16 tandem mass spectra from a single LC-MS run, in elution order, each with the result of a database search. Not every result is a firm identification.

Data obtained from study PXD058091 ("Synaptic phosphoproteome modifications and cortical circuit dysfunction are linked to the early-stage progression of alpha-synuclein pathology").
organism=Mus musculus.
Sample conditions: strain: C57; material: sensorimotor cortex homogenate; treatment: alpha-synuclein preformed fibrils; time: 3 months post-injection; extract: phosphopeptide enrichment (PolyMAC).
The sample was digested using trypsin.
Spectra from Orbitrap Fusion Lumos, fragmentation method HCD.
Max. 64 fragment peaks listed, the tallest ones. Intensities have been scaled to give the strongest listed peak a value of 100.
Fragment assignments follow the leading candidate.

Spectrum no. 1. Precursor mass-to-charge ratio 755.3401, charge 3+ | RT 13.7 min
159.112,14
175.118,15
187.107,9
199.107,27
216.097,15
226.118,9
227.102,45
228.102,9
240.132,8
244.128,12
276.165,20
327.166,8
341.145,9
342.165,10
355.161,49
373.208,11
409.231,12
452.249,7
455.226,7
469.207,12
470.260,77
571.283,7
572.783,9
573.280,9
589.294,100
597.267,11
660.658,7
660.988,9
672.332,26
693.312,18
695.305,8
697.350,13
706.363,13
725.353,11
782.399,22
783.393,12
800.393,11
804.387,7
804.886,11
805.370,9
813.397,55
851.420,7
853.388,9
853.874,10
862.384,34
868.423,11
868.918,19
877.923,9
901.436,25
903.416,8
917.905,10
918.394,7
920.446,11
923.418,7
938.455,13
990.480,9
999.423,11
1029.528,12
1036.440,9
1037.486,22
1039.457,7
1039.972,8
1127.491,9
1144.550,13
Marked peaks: 175.118 y1 +R | 276.165 y2 +T | 589.294 y5 +PSE | 1127.491 y9 | 862.384 y14²⁺ | 1039.457 y17²⁺ +PEQ | 693.312 y17³⁺ | 187.107 b2 +VS | 571.283 y5-H2O | 672.332 y6-H3PO4 | 800.393 y7-H3PO4 | 901.436 y8-H3PO4 | 1029.528 y9-H3PO4 | 813.397 y14-H3PO4²⁺ | 853.874 y14-NH3²⁺ | 917.905 y15-NH3²⁺ | 990.480 y17-H3PO4²⁺ | 1036.440 b18-H2O²⁺ | 159.112 a2 | 341.145 internal-PQD | 355.161 internal-PEQ | 725.353 internal-PQDQQK
Plausible peptides:
1. VSPEQPQDQQKTQT[+79.9663]PSETR 0.90

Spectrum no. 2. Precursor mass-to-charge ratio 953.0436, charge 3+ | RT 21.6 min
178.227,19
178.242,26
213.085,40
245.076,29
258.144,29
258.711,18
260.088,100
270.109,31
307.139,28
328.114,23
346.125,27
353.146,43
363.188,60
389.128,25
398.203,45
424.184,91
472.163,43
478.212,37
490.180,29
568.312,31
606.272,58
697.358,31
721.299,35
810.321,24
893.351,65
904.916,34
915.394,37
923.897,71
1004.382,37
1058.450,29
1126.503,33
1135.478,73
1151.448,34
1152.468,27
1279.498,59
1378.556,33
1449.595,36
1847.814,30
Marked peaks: 363.188 y3 +SEK | 478.212 y4 +D | 606.272 y5 +Q | 721.299 y6 +D | 893.351 y8 +GD | 1279.498 y11 +EEQ | 1378.556 y12 +V | 1449.595 y13 +A | 923.897 y17²⁺ | 260.088 b3 +SGD | 389.128 b4 +E | 490.180 b5 +T | 258.144 y2-H2O | 1004.382 y9-NH3 | 915.394 y17-NH3²⁺ | 1058.450 y20-H3PO4²⁺ | 1135.478 y22-H3PO4²⁺ | 472.163 b5-H2O | 245.076 internal-DE | 270.109 internal-PGD | 328.114 internal-DET-H2O | 346.125 internal-DET | 398.203 internal-PGDK | 568.312 internal-PGDKAV
Plausible peptides:
1. SGDETPGS[+79.9663]EAPGDKAVEEQGDDQDSEK 0.99

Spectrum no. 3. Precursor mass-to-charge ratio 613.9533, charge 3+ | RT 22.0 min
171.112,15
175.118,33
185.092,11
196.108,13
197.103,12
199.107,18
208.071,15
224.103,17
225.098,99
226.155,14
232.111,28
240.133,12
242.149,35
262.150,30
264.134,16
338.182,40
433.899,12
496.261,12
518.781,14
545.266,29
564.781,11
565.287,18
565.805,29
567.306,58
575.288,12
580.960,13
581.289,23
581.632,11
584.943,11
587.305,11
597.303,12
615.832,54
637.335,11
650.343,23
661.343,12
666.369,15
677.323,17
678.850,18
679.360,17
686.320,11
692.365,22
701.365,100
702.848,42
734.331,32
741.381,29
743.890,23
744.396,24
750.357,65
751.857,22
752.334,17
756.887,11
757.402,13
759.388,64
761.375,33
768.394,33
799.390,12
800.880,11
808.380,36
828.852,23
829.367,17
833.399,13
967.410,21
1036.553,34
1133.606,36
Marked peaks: 175.118 y1 +R | 262.150 y2 +S | 761.375 y7 | 686.320 y12²⁺ | 808.380 y14²⁺ +LM | 584.943 y15³⁺ +H | 225.098 b2 +SH | 338.182 b3 +L | 545.266 y5-H2O | 637.335 y12-H3PO4²⁺ | 702.848 y13-H3PO4²⁺ | 759.388 y14-H3PO4²⁺ | 197.103 a2 | 581.289 prec-H3PO4³⁺
Plausible peptides:
1. SHLMSTVRS[+79.9663]PTATESR 0.55
2. SHLMS[+79.9663]TVRSPTATESR 0.25
3. SHLMSTVRSPTAT[+79.9663]ESR 0.05
Same sequence; the site is what is uncertain.

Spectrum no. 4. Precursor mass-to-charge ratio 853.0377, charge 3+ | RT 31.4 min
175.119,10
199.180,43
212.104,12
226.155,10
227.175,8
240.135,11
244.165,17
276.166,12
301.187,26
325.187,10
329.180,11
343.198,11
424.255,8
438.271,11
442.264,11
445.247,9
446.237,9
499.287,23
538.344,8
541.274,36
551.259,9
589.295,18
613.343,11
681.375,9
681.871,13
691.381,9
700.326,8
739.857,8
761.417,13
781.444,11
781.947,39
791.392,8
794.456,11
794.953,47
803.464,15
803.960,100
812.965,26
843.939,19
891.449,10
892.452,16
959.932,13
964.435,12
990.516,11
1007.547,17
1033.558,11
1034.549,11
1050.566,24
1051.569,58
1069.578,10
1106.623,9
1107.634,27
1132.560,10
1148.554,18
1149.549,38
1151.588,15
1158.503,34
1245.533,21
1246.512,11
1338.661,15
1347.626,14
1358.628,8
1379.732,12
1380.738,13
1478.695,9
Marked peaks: 175.119 y1 +R | 276.166 y2 +T | 589.295 y5 +SPE | 1158.503 y10 | 1245.533 y11 +S | 1358.628 y12 +L | 959.932 y17²⁺ | 541.274 b5-H3PO4 | 551.259 b10-H3PO4²⁺
Plausible peptides:
1. S[+79.9663]RDLSPPDNHLSPQNDDSPETR 0.60
2. SRDLS[+79.9663]PPDNHLSPQNDDSPETR 0.30
Same sequence; the site is what is uncertain.

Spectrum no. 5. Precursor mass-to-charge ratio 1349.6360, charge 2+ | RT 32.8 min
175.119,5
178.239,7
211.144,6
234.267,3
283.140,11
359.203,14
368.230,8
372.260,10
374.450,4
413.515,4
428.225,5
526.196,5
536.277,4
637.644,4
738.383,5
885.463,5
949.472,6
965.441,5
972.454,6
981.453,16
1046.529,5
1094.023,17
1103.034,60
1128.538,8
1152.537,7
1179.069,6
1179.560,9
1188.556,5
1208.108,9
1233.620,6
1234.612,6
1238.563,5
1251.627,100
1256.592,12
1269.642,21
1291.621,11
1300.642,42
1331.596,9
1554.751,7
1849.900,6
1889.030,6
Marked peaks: 372.260 y3 +KPK | 738.383 y7 | 885.463 y8 +F | 1128.538 y11 +GGE | 1256.592 y13 +GA | 1554.751 y16 +QAV | 283.140 b4 | 1103.034 y23-H3PO4²⁺ | 1208.108 y25-H3PO4²⁺ | 1046.529 b12-H3PO4 | 1179.069 b26-H3PO4²⁺ | 1300.642 prec-H3PO4²⁺
Plausible peptides:
1. GGAPLPPSGS[+79.9663]KDQAVGAGGEFGGHDKPK 0.45
2. GGAPLPPS[+79.9663]GSKDQAVGAGGEFGGHDKPK 0.45
Same sequence; the site is what is uncertain.

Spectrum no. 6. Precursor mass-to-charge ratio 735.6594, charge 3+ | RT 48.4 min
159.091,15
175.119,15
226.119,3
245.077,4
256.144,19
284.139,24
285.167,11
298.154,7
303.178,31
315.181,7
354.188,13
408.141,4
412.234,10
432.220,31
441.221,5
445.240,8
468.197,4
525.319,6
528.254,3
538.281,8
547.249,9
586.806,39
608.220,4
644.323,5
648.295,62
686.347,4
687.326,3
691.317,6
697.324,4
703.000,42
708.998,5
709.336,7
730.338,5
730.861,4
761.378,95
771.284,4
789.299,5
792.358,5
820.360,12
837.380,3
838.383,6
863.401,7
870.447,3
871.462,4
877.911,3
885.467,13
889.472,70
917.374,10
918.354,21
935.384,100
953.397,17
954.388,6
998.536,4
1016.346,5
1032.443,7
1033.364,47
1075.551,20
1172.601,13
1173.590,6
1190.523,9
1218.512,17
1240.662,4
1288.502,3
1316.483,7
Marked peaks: 175.119 y1 +R | 303.178 y2 +Q | 432.220 y3 +E | 547.249 y4 +D | 648.295 y5 +T | 761.378 y6 +I | 889.472 y7 +K | 445.240 y7²⁺ | 1075.551 y8 +W | 538.281 y8²⁺ | 1172.601 y9 +P | 586.806 y9²⁺ | 644.323 y10²⁺ +D | 285.167 b2 +RQ | 789.299 b6 | 1033.364 b8 +ED | 1316.483 b10 +PW | 871.462 y7-H2O | 354.188 b3-H3PO4 | 441.221 b4-H3PO4 | 528.254 b5-H3PO4 | 608.220 b5-H2O | 691.317 b6-H3PO4 | 771.284 b6-H2O | 820.360 b7-H3PO4 | 935.384 b8-H3PO4 | 1016.346 b8-NH3 | 468.197 b8-H3PO4²⁺ | 1032.443 b9-H3PO4 | 1218.512 b10-H3PO4 | 838.383 b14-H3PO4²⁺ | 1288.502 a10 | 703.000 prec-H3PO4³⁺ | 245.077 internal-ED | 256.144 internal-PW-CO | 284.139 internal-PW | 315.181 internal-WK | 408.141 internal-YED | 412.234 internal-PWK | 525.319 internal-PWKI | 159.091 W immonium
Plausible peptides:
1. RQS[+79.9663]SSYEDPWKITDEQR 0.70
2. RQSS[+79.9663]SYEDPWKITDEQR 0.25
Same sequence; the site is what is uncertain.

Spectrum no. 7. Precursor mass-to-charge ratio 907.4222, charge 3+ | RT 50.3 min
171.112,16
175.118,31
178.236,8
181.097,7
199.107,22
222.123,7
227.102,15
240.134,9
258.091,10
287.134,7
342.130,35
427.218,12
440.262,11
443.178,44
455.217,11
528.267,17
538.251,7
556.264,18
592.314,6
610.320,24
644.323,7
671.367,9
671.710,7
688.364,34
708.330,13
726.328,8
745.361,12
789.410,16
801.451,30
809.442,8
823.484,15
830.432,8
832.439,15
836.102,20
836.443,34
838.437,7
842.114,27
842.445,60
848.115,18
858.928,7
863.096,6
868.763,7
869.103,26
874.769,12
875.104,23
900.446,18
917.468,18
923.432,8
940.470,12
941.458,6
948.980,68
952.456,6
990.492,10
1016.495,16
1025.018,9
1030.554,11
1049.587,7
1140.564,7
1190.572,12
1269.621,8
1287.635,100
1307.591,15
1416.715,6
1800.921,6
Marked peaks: 175.118 y1 +R | 688.364 y6 | 789.410 y7 +T | 917.468 y8 +Q | 1030.554 y9 +L | 1190.572 y10 +C[+57.0215] | 1287.635 y11 +P | 644.323 y11²⁺ | 900.446 y16²⁺ | 948.980 y17²⁺ +P | 199.107 b2 +TP | 443.178 b4 +ED | 556.264 b5 +I | 287.134 y2-NH3 | 1269.621 y11-H2O | 940.470 y17-NH3²⁺ | 990.492 y18-H3PO4²⁺ | 181.097 b2-H2O | 538.251 b5-H2O | 726.328 b7-H3PO4 | 1016.495 b19-H3PO4²⁺ | 171.112 a2 | 528.267 a5 | 874.769 prec-H3PO4³⁺ | 227.102 internal-PE | 258.091 internal-PC[+57.0215] | 342.130 internal-PED | 455.217 internal-PEDI | 610.320 internal-PPEGTK | 875.104 prec-H3PO4³⁺ isotope
Plausible peptides:
1. TPEDIST[+79.9663]PPEGTKPC[+57.0215]LQTPVTSER 0.95

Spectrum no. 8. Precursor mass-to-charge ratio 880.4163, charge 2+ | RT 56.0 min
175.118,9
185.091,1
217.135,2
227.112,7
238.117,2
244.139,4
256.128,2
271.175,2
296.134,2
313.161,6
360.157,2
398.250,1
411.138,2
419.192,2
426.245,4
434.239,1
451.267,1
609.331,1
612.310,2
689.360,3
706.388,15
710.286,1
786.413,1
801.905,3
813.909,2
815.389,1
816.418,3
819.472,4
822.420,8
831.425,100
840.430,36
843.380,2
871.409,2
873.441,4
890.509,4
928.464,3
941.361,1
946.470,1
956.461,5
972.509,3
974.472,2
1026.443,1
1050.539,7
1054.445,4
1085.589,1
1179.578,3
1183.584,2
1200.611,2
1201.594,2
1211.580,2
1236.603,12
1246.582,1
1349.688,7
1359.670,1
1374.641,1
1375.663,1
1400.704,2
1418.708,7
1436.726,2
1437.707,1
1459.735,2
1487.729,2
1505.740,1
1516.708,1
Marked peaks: 175.118 y1 +R | 451.267 y3 +YI | 609.331 y5 +SA | 706.388 y6 +P | 819.472 y7 +L | 890.509 y8 +A | 1050.539 y9 +C[+57.0215] | 1179.578 y10 +E | 1236.603 y11 +G | 1349.688 y12 +I | 244.139 b2 +SR | 411.138 b3 +S[+79.9663] | 710.286 b6 +IGE | 941.361 b8 +C[+57.0215]A | 1054.445 b9 +L | 271.175 y2-NH3 | 434.239 y3-NH3 | 689.360 y6-NH3 | 1418.708 y13-H3PO4 | 227.112 b2-NH3 | 313.161 b3-H3PO4 | 426.245 b4-H3PO4 | 612.310 b6-H3PO4 | 843.380 b8-H3PO4 | 956.461 b9-H3PO4 | 1211.580 b12-H3PO4 | 1374.641 b13-H3PO4 | 1487.729 b14-H3PO4 | 1026.443 a9 | 831.425 prec-H3PO4²⁺ | 871.409 prec-H2O²⁺ | 185.091 internal-PS | 238.117 internal-PSA-H2O | 256.128 internal-PSA | 419.192 internal-PSAY
Plausible peptides:
1. SRS[+79.9663]IGEC[+57.0215]ALPSAYIR 0.98

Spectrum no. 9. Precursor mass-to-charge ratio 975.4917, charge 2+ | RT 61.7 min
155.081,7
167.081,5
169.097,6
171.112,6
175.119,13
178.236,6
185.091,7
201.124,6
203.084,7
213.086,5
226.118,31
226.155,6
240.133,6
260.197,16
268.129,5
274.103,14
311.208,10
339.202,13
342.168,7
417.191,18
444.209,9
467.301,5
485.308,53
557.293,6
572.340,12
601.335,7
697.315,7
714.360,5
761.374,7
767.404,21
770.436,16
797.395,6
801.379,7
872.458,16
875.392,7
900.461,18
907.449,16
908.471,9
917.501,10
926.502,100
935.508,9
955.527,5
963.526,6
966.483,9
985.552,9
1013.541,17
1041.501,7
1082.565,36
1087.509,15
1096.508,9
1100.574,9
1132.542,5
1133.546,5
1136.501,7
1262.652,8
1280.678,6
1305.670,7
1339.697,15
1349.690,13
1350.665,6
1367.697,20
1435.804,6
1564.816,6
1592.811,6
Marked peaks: 260.197 y2 +LK | 485.308 y5 +PGA | 572.340 y6 +S | 770.436 y8 +PT | 767.404 y15²⁺ | 417.191 b3 +MER | 714.360 b6 +PSI | 900.461 b8 +SV | 1013.541 b9 +I | 1435.804 y15-H3PO4 | 1082.565 b10-H3PO4 | 1367.697 b13-H3PO4 | 1592.811 b16-H3PO4 | 985.552 a9 | 926.502 prec-H3PO4²⁺ | 966.483 prec-H2O²⁺ | 155.081 internal-PG | 167.081 internal-PS-H2O | 185.091 internal-PS | 201.124 internal-SI | 226.118 internal-PGA | 339.202 internal-PGAL
Plausible peptides:
1. MERPSISVIS[+79.9663]PTSPGALK 0.95

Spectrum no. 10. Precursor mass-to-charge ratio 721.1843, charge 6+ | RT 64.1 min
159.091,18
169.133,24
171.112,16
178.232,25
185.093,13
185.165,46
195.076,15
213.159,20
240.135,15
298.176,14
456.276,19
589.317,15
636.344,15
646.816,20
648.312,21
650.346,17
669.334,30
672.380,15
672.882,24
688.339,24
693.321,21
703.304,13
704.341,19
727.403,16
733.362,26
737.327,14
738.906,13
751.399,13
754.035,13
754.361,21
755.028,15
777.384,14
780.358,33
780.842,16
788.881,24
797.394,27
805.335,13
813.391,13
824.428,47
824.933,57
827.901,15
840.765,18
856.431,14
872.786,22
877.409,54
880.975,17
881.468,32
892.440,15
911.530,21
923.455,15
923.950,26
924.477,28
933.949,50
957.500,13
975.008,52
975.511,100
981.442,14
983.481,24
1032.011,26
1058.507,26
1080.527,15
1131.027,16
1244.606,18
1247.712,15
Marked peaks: 589.317 y12²⁺ | 669.334 y13²⁺ +C[+57.0215] | 733.362 y14²⁺ +Q | 797.394 y15²⁺ +Q | 877.409 y16²⁺ +C[+57.0215] | 933.949 y17²⁺ +L | 983.481 y18²⁺ +V | 1032.011 y19²⁺ +P | 688.339 y19³⁺ | 923.455 b15²⁺ | 648.312 b16³⁺ +P | 754.035 b19³⁺ +SET | 636.344 y6-H2O | 788.881 y15-NH3²⁺ | 240.135 b2-H2O | 185.093 b3-H2O²⁺ | 298.176 internal-TPV | 159.091 W immonium | 923.950 b15²⁺ isotope
Plausible peptides:
1. KEEKPEVQS[+79.9663]PVKAEWPSETPVLC[+57.0215]QQC[+57.0215]GGRPGVTFTSAK 0.85

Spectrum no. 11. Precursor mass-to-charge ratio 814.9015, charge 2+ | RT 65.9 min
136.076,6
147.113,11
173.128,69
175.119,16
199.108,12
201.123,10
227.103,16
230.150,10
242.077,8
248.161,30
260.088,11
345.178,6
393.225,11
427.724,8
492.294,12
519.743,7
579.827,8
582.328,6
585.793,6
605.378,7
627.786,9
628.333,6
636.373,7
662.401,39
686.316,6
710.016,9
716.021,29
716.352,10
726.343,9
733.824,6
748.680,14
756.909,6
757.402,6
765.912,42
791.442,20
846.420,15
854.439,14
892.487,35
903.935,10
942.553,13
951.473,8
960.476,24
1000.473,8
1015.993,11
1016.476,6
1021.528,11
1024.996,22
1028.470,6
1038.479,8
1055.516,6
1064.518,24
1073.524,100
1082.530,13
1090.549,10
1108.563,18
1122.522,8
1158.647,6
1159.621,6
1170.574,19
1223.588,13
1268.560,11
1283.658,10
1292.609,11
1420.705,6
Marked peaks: 147.113 y1 +K | 248.161 y2 +T | 260.088 b3 +GSD | 1268.560 b12 | 230.150 y2-H2O | 1158.647 y11-H3PO4 | 579.827 y11-H3PO4²⁺ | 636.373 y12-H3PO4²⁺ | 242.077 b3-H2O | 686.316 b7-H3PO4 | 1000.473 b10-H3PO4 | 1170.574 b12-H3PO4 | 585.793 b12-H3PO4²⁺ | 1283.658 b13-H3PO4 | 765.912 prec-H3PO4²⁺ | 582.328 internal-PKDAVA
Plausible peptides:
1. GSDLFS[+79.9663]PKDAVAITK 0.99

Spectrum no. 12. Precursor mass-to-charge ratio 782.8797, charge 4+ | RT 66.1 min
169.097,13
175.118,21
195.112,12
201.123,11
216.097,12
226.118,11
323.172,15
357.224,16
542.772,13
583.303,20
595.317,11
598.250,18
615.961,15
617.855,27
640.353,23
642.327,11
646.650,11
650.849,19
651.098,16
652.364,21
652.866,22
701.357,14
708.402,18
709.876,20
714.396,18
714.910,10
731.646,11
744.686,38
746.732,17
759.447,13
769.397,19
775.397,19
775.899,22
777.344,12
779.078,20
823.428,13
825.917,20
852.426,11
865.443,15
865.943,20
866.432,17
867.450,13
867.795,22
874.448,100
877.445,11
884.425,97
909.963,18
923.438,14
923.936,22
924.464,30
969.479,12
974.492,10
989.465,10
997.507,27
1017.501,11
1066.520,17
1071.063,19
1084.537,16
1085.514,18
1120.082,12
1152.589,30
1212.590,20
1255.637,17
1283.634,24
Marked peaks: 175.118 y1 +R | 617.855 y11²⁺ | 701.357 y12²⁺ +S[+79.9663] | 923.438 y16²⁺ | 615.961 y16³⁺ | 357.224 b3 +RLS | 640.353 b5 +PW | 769.397 b6 +E | 884.425 b7 +D | 997.507 b8 +L | 1084.537 b9 +S | 542.772 b9²⁺ | 1212.590 b10 +Q | 1283.634 b11 +A | 642.327 b11²⁺ | 652.364 y12-H3PO4²⁺ | 709.876 y13-H3PO4²⁺ | 775.397 y14-H3PO4²⁺ | 825.917 y15-H3PO4²⁺ | 874.448 y16-H3PO4²⁺ | 909.963 y17-H3PO4²⁺ | 1017.501 y19-H3PO4²⁺ | 1255.637 a11 | 169.097 internal-AP | 201.123 internal-LS | 216.097 internal-SQ | 226.118 internal-PAG | 652.866 y12-H3PO4²⁺ isotope | 775.899 y14-H3PO4²⁺ isotope | 923.936 y16²⁺ isotope
Plausible peptides:
1. RLSPWEDLSQAPTMDS[+79.9663]PLEKNPRPAGR 0.99

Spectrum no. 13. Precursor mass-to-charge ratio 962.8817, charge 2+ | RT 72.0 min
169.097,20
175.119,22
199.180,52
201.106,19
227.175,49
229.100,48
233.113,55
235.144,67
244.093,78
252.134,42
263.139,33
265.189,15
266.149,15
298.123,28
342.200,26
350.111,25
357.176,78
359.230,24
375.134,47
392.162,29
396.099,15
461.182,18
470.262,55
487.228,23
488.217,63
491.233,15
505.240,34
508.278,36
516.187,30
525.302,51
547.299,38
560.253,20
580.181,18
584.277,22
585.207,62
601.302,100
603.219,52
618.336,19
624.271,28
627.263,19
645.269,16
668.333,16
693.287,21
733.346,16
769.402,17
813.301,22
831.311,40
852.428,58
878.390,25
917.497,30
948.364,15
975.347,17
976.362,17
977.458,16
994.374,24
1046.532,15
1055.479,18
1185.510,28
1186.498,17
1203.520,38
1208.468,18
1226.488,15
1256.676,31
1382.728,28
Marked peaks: 233.113 y2 +VD | 624.271 y5 +PMY | 975.347 y8 +PSS[+79.9663] | 227.175 b2 +IL | 342.200 b3 +D | 470.262 b4 +Q | 601.302 b5 +M | 769.402 b7 +PA | 693.287 y6-H3PO4 | 1226.488 y11-H3PO4 | 584.277 b5-NH3 | 852.428 b8-H3PO4 | 1203.520 b11-H3PO4 | 199.180 a2 | 350.111 internal-PAT[+79.9663] | 357.176 internal-LDQ | 375.134 internal-DQM | 392.162 internal-PMY | 396.099 internal-S[+79.9663]PM | 488.217 internal-LDQM | 491.233 internal-PMYV | 580.181 internal-PSS[+79.9663]PM
Plausible peptides:
1. ILDQMPAT[+79.9663]PSS[+79.9663]PMYVD 0.85
2. ILDQMPAT[+79.9663]PS[+79.9663]SPMYVD 0.10
Same sequence; the site is what is uncertain.

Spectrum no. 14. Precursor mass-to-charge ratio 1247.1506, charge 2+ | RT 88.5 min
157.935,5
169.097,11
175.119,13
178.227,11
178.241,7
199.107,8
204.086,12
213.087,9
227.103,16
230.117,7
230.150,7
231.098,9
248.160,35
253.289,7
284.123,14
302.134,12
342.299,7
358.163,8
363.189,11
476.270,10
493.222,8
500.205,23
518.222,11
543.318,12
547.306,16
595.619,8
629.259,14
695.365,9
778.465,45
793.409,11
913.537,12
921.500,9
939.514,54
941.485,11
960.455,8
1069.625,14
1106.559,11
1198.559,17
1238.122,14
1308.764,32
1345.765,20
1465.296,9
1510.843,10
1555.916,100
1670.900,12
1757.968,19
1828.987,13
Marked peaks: 248.160 y2 +TK | 363.189 y3 +D | 476.270 y4 +L | 547.306 y5 +A | 913.537 y9 | 1069.625 y10 +R | 1345.765 y12 +LY | 1555.916 y14 +PI | 778.465 y14²⁺ | 1757.968 y16 +SD | 1828.987 y17 +A | 302.134 b3 +EAT | 230.150 y2-H2O | 284.123 b3-H2O | 500.205 b5-H2O | 1238.122 prec-H2O²⁺ | 213.087 internal-DP | 231.098 internal-TE
Plausible peptides:
1. EATESFASDPILYRPVAVALDTK 0.98

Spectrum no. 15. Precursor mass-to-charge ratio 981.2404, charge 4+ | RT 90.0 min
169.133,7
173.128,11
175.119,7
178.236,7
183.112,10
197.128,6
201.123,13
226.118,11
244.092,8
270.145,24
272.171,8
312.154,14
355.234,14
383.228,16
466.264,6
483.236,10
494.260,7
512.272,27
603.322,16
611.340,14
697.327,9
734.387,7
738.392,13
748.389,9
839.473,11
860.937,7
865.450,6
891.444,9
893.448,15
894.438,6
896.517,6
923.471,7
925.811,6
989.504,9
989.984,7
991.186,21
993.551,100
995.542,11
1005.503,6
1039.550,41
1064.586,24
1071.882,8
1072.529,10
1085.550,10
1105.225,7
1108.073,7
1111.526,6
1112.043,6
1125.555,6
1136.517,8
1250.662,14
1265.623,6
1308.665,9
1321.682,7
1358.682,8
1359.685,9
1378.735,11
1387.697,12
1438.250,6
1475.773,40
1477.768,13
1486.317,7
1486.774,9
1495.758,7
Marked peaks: 175.119 y1 +R | 272.171 y2 +P | 839.473 y7 | 993.551 y9 +PG | 1064.586 y10 +A | 1250.662 y11 +W | 1321.682 y12 +A | 1378.735 y13 +G | 1475.773 y14 +P | 738.392 y14²⁺ | 1039.550 y20²⁺ | 1108.073 y21²⁺ +H | 1308.665 y26²⁺ | 1387.697 y28²⁺ +GT | 1071.882 y33³⁺ | 201.123 b2 +SL | 1125.555 b35³⁺ | 183.112 b2-H2O | 270.145 b3-H3PO4 | 383.228 b4-H3PO4 | 512.272 b5-H3PO4 | 611.340 b6-H3PO4 | 173.128 a2 | 169.133 internal-PV-CO | 197.128 internal-PV | 226.118 internal-PGA | 244.092 internal-GGE | 466.264 internal-PPSLA | 483.236 internal-PGAWA | 603.322 internal-PPSLAH
Plausible peptides:
1. SLS[+79.9663]LEVGGEPVGTSGSGIHPPSLAHPGAWAPGPPPYLPR 0.80
2. S[+79.9663]LSLEVGGEPVGTSGSGIHPPSLAHPGAWAPGPPPYLPR 0.10
Same sequence; the site is what is uncertain.

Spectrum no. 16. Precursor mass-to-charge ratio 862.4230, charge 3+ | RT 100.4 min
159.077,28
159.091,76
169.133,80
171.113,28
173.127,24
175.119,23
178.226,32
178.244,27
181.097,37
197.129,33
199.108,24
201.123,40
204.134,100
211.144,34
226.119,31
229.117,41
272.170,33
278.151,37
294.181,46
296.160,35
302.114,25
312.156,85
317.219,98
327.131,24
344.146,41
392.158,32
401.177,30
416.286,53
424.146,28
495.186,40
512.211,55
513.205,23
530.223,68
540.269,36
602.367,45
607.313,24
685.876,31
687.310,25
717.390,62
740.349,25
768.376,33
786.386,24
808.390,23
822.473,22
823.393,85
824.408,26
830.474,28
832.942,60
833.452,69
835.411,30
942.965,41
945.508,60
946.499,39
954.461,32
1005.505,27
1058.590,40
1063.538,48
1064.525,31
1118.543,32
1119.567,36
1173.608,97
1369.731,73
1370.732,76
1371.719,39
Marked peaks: 204.134 y2 +GK | 317.219 y3 +L | 416.286 y4 +V | 602.367 y5 +W | 717.390 y6 +D | 830.474 y7 +L | 945.508 y8 +D | 1058.590 y9 +L | 1173.608 y10 +D | 1369.731 y12 +PV | 832.942 y15²⁺ +PPT | 159.077 b2 +TG | 530.223 b6 | 740.349 b8 +PL | 327.131 b4-NH3 | 512.211 b6-H2O | 823.393 b9-H3PO4 | 1118.543 b12-H3PO4 | 169.133 internal-PV-CO | 171.113 internal-LG | 181.097 internal-PT-H2O | 197.129 internal-PV | 199.108 internal-PT | 201.123 internal-DL-CO | 211.144 internal-PL | 229.117 internal-DL | 278.151 internal-PPT-H2O | 296.160 internal-PPT | 302.114 internal-DW | 312.156 internal-PVD | 344.146 internal-DLD | 392.158 internal-PLT[+79.9663] | 540.269 internal-PVDLD | 687.310 internal-PLT[+79.9663]PPT | 159.091 W immonium | 1370.732 y12 isotope
Plausible peptides:
1. TGQGDAPLT[+79.9663]PPTPVDLDLDWVLGK 0.85
2. TGQGDAPLTPPT[+79.9663]PVDLDLDWVLGK 0.10
Same sequence; the site is what is uncertain.